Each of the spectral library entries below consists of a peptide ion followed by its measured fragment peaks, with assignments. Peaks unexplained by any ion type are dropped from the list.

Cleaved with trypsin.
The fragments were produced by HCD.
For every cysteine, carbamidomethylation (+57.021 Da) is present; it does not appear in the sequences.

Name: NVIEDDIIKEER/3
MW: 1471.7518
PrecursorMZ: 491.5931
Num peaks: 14
175.119 204 y1
186.124 999 a2
214.119 431 b2
304.162 65 y2
509.266 65 y8^2
561.301 125 y4
564.783 77 y9-18^2
573.787 115 y9^2
630.327 96 y10^2
674.388 121 y5
787.465 57 y6
902.491 58 y7
1017.517 110 y8
1146.573 66 y9
Probability correct: 99%